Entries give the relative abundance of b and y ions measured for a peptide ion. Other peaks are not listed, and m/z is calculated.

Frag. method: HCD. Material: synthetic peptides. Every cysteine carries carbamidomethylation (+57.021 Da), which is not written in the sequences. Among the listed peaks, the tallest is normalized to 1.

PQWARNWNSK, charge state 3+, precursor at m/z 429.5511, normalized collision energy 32
147.113,0.73 = y1;
226.119,0.83 = b2;
234.145,0.76 = y2;
320.172,0.06 = b5++;
348.188,0.20 = y3;
377.193,0.11 = b6++;
402.709,0.04 = y6++;
412.198,0.12 = b3;
438.228,0.20 = y7++;
470.233,0.14 = b7++;
483.235,0.06 = b4;
527.254,0.07 = b8++;
531.267,1.00 = y8++;
534.267,0.09 = y4;
570.770,0.02 = b9++;
595.297,0.52 = y9++;
648.310,0.07 = y5;
753.379,0.07 = b6;
804.411,0.07 = y6;
875.448,0.28 = y7;
1053.501,0.02 = b8;
1061.528,0.12 = y8

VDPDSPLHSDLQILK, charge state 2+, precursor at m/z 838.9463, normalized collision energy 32
147.113,0.19 = y1;
215.103,0.06 = b2;
260.197,0.23 = y2;
373.281,0.09 = y3;
427.182,0.02 = b4;
477.274,0.09 = y8++;
501.340,0.02 = y4;
514.214,0.04 = b5;
533.816,0.03 = y9++;
582.343,0.16 = y10++;
611.267,0.01 = b6;
614.424,0.09 = y5;
625.859,0.33 = y11++;
652.810,0.06 = b12++;
683.372,0.05 = y12++;
724.351,0.02 = b7;
729.451,0.04 = y6;
731.899,1.00 = y13++;
789.412,0.12 = y14++;
816.483,0.18 = y7;
861.410,0.03 = b8;
953.541,0.19 = y8;
1063.469,0.04 = b10;
1066.625,0.05 = y9;
1163.678,0.21 = y10;
1176.553,0.04 = b11;
1250.710,0.07 = y11;
1304.612,0.10 = b12;
1365.737,0.03 = y12;
1417.696,0.05 = b13;
1462.790,0.04 = y13;
1530.780,0.02 = b14

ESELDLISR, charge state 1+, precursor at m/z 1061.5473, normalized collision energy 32
175.119,0.22 = y1;
217.082,0.03 = b2;
262.151,0.08 = y2;
346.124,0.08 = b3;
375.235,0.06 = y3;
459.209,0.03 = b4;
488.319,1.00 = y4;
574.235,0.21 = b5;
603.346,0.06 = y5;
687.320,0.14 = b6;
716.430,0.22 = y6;
800.404,0.04 = b7;
845.473,0.01 = y7;
932.505,0.20 = y8

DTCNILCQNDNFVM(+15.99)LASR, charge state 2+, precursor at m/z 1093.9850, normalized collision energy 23
175.119,0.10 = y1;
262.151,1.00 = y2;
333.188,0.80 = y3;
446.272,0.40 = y4;
491.155,0.30 = b4;
593.308,0.90 = y5;
604.240,1.00 = b5;
692.376,0.40 = y6;
717.324,0.60 = b6;
839.444,0.20 = y7;
877.354,0.30 = b7;
905.932,0.10 = y15++;
953.487,0.30 = y8;
985.948,0.40 = y16++;
1005.413,0.30 = b8;
1068.514,0.30 = y9;
1182.557,0.60 = y10;
1310.616,0.40 = y11;
1470.646,0.80 = y12;
1583.730,0.50 = y13

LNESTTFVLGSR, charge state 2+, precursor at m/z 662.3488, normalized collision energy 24
175.119,0.05 = y1;
228.134,0.92 = b2;
262.151,0.08 = y2;
319.172,0.60 = y3;
357.177,0.52 = b3;
432.257,0.54 = y4;
444.209,0.13 = b4;
531.325,0.43 = y5;
545.257,0.05 = b5;
548.785,0.05 = y10++;
605.807,0.16 = y11++;
646.304,0.04 = b6;
678.393,0.54 = y6;
779.441,0.67 = y7;
793.373,0.04 = b7;
880.489,0.68 = y8;
892.441,0.08 = b8;
967.521,0.96 = y9;
1005.525,0.04 = b9;
1062.547,0.01 = b10;
1096.563,1.00 = y10;
1210.606,0.11 = y11

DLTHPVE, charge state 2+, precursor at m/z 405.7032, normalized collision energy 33
148.060,0.48 = y1;
229.118,0.11 = b2;
247.129,0.11 = y2;
344.182,1.00 = y3;
467.225,0.09 = b4;
481.241,0.05 = y4;
564.278,0.07 = b5;
582.288,0.24 = y5;
663.346,0.02 = b6;
695.372,0.02 = y6

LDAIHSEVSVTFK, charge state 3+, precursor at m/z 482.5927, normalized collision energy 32
147.113,0.26 = y1;
229.118,0.22 = b2;
275.653,0.02 = b5++;
294.181,0.28 = y2;
300.155,0.06 = b3;
383.690,0.01 = b7++;
395.229,0.29 = y3;
494.297,0.07 = y4;
517.269,1.00 = y9++;
550.298,0.01 = b5;
573.811,0.11 = y10++;
581.329,0.21 = y5;
609.330,0.23 = y11++;
637.330,0.05 = b6;
666.843,0.64 = y12++;
680.398,0.15 = y6;
766.373,0.04 = b7;
809.440,0.16 = y7;
865.441,0.02 = b8;
896.472,0.60 = y8;
1033.531,0.27 = y9

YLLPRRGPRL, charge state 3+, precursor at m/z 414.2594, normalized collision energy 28
132.102,0.06 = y1;
277.155,0.43 = b2;
299.693,0.09 = y5++;
385.256,0.04 = y3;
390.239,0.02 = b3;
400.250,0.19 = b6++;
426.270,0.72 = y7++;
442.277,0.17 = y4;
482.812,1.00 = y8++;
539.354,0.62 = y9++

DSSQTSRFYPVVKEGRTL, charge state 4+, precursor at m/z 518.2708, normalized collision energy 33
132.102,0.48 = y1;
203.066,0.32 = b2;
233.150,0.02 = y2;
333.538,0.03 = y9+++;
352.208,0.33 = y6++;
401.743,0.19 = y7++;
446.272,0.27 = y4;
451.277,0.02 = y8++;
488.949,0.02 = y12+++;
499.803,0.46 = y9++;
551.642,0.43 = y14+++;
561.278,0.02 = b15+++;
575.315,0.73 = y5;
581.335,0.06 = y10++;
594.328,0.36 = y15+++;
623.339,1.00 = y16+++;
652.350,0.20 = y17+++;
654.869,0.04 = y11++;
703.410,0.59 = y6;
776.436,0.04 = y13++;
802.478,0.37 = y7;
826.960,0.09 = y14++;
901.547,0.07 = y8;
998.599,0.07 = y9

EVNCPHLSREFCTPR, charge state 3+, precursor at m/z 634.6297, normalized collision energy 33
175.119,0.06 = y1;
229.118,0.08 = b2;
272.172,0.04 = y2;
343.161,0.03 = b3;
373.219,0.02 = y3;
483.235,0.01 = y7++;
526.751,0.14 = y8++;
533.250,0.03 = y4;
583.293,0.19 = y9++;
651.822,0.17 = y10++;
680.318,0.04 = y5;
700.349,1.00 = y11++;
780.364,0.28 = y12++;
809.361,0.03 = y6;
837.385,0.69 = y13++;
886.920,0.03 = y14++

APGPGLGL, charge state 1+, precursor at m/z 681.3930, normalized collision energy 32
169.097,0.15 = b2;
189.123,0.04 = y2;
226.119,0.06 = b3;
302.207,0.09 = y3;
323.171,0.06 = b4;
359.229,0.03 = y4;
380.193,0.18 = b5;
456.282,1.00 = y5;
493.277,0.67 = b6;
513.303,0.52 = y6;
550.298,0.16 = b7;
610.356,1.00 = y7

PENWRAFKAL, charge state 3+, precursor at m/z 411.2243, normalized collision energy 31
132.102,1.00 = y1;
203.139,0.46 = y2;
227.103,0.42 = b2;
331.234,0.15 = y3;
341.146,0.13 = b3;
342.167,0.12 = b5++;
377.685,0.15 = b6++;
515.267,0.25 = b8++;
527.225,0.05 = b4;
550.785,0.26 = b9++;
567.806,0.27 = y9++;
683.326,0.09 = b5;
705.441,0.10 = y6;
754.363,0.18 = b6;
891.520,0.08 = y7;
901.432,0.26 = b7;
1029.526,0.06 = b8

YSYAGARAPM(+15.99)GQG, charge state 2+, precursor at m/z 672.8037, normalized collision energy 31
204.098,0.08 = y2;
251.103,0.45 = b2;
261.119,0.07 = y3;
408.155,0.05 = y4;
414.166,0.17 = b3;
505.208,0.25 = y5;
547.756,0.06 = y11++;
576.245,0.08 = y6;
732.346,0.16 = y7;
769.363,0.24 = b7;
803.383,0.12 = y8;
840.400,0.25 = b8;
860.404,1.00 = y9;
931.441,0.63 = y10;
937.453,0.03 = b9;
1084.488,0.17 = b10;
1094.505,0.27 = y11;
1141.510,0.08 = b11;
1181.537,0.11 = y12

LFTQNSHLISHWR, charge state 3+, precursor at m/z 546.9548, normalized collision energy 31
175.119,0.08 = y1;
261.160,0.14 = b2;
361.198,0.07 = y2;
362.207,0.02 = b3;
406.232,0.01 = y6++;
474.762,0.05 = y7++;
498.257,0.07 = y3;
518.278,0.06 = y8++;
575.299,0.16 = y9++;
585.289,0.29 = y4;
639.329,0.10 = y10++;
639.833,0.06 = b11++;
689.852,1.00 = y11++;
698.373,0.27 = y5;
763.387,0.36 = y12++;
811.457,0.17 = y6;
828.400,0.02 = b7;
941.484,0.01 = b8;
948.516,0.09 = y7;
1035.548,0.06 = y8;
1149.591,0.08 = y9